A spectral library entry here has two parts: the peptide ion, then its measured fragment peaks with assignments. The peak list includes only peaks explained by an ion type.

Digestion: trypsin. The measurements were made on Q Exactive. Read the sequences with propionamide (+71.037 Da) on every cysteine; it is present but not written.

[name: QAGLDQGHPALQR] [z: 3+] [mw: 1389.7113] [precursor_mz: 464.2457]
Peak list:
> 101.07 24 a1
> 110.07 75 immonium H
> 112.09 4 immonium R-NH3
> 158.09 5 y1-NH3
> 172.11 11 a2
> 175.12 27 y1
> 182.09 11 b2-H2O
> 183.08 14 b2-NH3
> 200.10 7 b2
> 286.15 5 y2-NH3
> 292.68 11 y5++
> 303.18 7 y2
> 352.20 6 b4-H2O
> 361.21 8 y6++
> 370.21 5 b4
> 389.72 6 y7++
> 416.26 9 y3
> 438.17 5 int(DQGH)
> 445.24 13 y8-NH3++
> 458.24 5 p-H2O+++
> 467.23 13 b5-H2O
> 487.30 13 y4
> 511.26 20 y9++
> 567.32 5 y5-NH3
> 584.35 100 y5
> 595.28 4 b6-H2O
> 596.31 6 y11++
> 652.30 10 b7-H2O
> 721.41 4 y6
> 778.43 11 y7
END
Posterior probability: 0.99

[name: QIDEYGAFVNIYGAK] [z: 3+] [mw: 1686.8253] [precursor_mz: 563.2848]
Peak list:
> 101.07 7 a1
> 102.06 6 immonium E
> 120.08 100 immonium F
> 129.07 6 int(GA)
> 129.10 16 y1-H2O
> 130.09 11 y1-NH3
> 136.08 32 immonium Y
> 147.11 17 y1
> 191.12 5 int(AF-CO)
> 200.14 11 y2-H2O
> 201.12 7 y2-NH3
> 214.12 8 int(VN)
> 214.16 5 a2
> 218.15 8 y2
> 219.11 4 int(AF)
> 219.15 10 int(FV-CO)
> 221.09 2 int(YG)
> 228.13 7 int(NI)
> 229.12 2 int(ID)
> 242.15 2 b2
> 245.08 9 int(DE)
> 247.14 2 int(FV)
> 275.17 16 y3
> 276.13 2 int(GAF)
> 340.15 2 b3-NH3
> 361.19 5 int(FVN)
> 391.20 2 int(NIY)
> 438.24 22 y4
> 469.19 2 b4-NH3
> 486.22 4 b4
> 551.32 9 y5
> 648.33 4 y6-NH3
> 657.34 2 y12-H2O++
> 665.36 24 y6
> 688.30 5 b6-H2O
> 747.41 2 y7-NH3
> 759.33 2 b7-H2O
> 764.43 14 y7
> 911.49 7 y8
END
Posterior probability: 0.99

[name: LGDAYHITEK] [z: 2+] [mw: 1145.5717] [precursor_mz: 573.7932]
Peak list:
> 102.06 15 immonium E
> 110.07 38 immonium H
> 129.10 36 y1-H2O
> 130.09 29 y1-NH3
> 136.08 100 immonium Y
> 143.12 16 a2
> 147.11 50 y1
> 171.11 25 b2
> 244.09 22 int(GDA)
> 258.15 14 a3
> 276.16 7 y2
> 286.14 38 b3
> 329.18 8 a4
> 357.18 10 b4
> 372.16 18 int(AYH)
> 377.20 32 y3
> 395.71 9 y6++
> 414.21 4 int(YHI)
> 431.23 12 y7++
> 481.24 5 int(HITE)
> 487.19 12 int(DAYH)
> 488.74 10 y8++
> 490.29 23 y4
> 517.25 26 y9++
> 627.35 40 y5
> 629.30 14 a6
> 657.30 40 b6
> 790.41 21 y6
> 861.45 21 y7
> 976.46 18 y8
> 1015.48 4 y9-H2O
> 1033.49 43 y9
END
Posterior probability: 0.99

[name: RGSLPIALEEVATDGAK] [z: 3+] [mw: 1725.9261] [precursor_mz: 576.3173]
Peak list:
> 102.06 20 immonium E
> 129.10 68 y1-H2O
> 130.09 21 y1-NH3
> 147.11 33 y1
> 200.14 8 y2-H2O
> 201.12 11 y2-NH3
> 256.15 40 b5++
> 275.17 35 y3
> 298.21 8 int(IAL)
> 348.21 20 b7++
> 372.18 6 int(LEE)
> 386.25 7 a4
> 390.20 14 y4
> 414.25 56 b4
> 491.25 27 y5
> 544.27 6 y6-H2O
> 562.28 49 y6
> 596.39 22 a6
> 624.38 51 b6
> 661.35 30 y7
> 667.43 30 a7
> 695.42 100 b7
> 772.38 8 y8-H2O
> 780.51 14 a8
> 790.39 29 y8
> 808.51 23 b8
> 901.43 8 y9-H2O
> 919.44 29 y9
> 937.55 14 b9
> 1032.53 9 y10
> 1066.59 13 b10
END
Posterior probability: 0.99